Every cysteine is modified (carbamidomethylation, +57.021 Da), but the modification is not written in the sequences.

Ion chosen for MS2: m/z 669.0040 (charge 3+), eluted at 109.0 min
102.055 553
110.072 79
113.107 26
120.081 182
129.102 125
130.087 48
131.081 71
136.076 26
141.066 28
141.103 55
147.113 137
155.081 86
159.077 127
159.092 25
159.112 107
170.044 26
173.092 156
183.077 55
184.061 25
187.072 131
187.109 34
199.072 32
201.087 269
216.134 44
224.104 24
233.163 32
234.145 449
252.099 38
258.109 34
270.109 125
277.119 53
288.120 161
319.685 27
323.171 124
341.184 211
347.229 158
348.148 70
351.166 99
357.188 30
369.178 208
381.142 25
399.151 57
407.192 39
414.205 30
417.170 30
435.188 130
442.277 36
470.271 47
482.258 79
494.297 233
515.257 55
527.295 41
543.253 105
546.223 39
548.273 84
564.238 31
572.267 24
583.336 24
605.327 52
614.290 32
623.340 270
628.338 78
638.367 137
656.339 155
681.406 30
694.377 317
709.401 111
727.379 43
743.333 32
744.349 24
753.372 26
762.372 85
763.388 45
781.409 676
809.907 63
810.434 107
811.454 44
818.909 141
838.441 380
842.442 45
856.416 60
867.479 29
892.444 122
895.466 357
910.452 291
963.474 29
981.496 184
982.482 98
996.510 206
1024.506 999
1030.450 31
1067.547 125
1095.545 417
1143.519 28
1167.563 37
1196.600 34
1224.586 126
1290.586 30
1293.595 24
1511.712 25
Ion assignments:
* 147.113 = y1
* 234.145 = y2
* 347.229 = y3
* 494.297 = y4
* 623.340 = y5
* 694.377 = y6
* 781.409 = y7
* 910.452 = y8
* 981.496 = y9
* 1167.563 = y11
* 762.372 = y14^2+
* 818.909 = y15^2+
* 183.077 = b2
* 270.109 = b3
* 369.178 = b4
* 482.258 = b5
* 638.367 = b6
* 319.685 = b6^2+
* 709.401 = b7
* 838.441 = b8
* 895.466 = b9
* 1024.506 = b10
* 1095.545 = b11
* 548.273 = b11^2+
* 1224.586 = b12
* 1511.712 = b15
* 129.102 = y1-H2O
* 130.087 = y1-NH3
* 216.134 = y2-H2O
* 605.327 = y5-H2O
* 892.444 = y8-H2O
* 963.474 = y9-H2O
* 753.372 = y14-H2O^2+
* 809.907 = y15-H2O^2+
* 252.099 = b3-H2O
* 351.166 = b4-H2O
* 1293.595 = b13-H2O
* 155.081 = a2
* 341.184 = a4
* 681.406 = a7
* 996.510 = a10
* 1067.547 = a11
* 131.081 = int AS-CO
* 141.066 = int AS-H2O
* 159.077 = int AS
* 159.112 = int SV-CO
* 173.092 = int AE-CO
* 187.072 = int EG
* 187.109 = int SV
* 201.087 = int AE
* 258.109 = int AEG
* 277.119 = int EF
* 288.120 = int AES
* 357.188 = int RAE
* 435.188 = int SAEF
* 470.271 = int IRAE
* 102.055 = imm E
* 120.081 = imm F
Hits:
* (pyro)-QASVIRAEGEAESAEFISK 0.90
PTMs: cyclisation to pyroglutamate on the N-terminus; Theoretical neutral mass: 2003.9800 Da; Mass error: +5.1 ppm; Explained intensity: 83%; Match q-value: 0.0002; Protein: Prohibitin-1 (PHB1, P40961); Residues: 210-228; Taxon: Saccharomyces cerevisiae; Measured neutral mass: 2003.990 Da

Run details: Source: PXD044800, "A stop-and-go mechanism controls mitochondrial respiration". This sample is of Saccharomyces cerevisiae origin. Sample details: material: mitochondria. Protein cleavage by trypsin. The mass spectrometer was Orbitrap Exploris 480.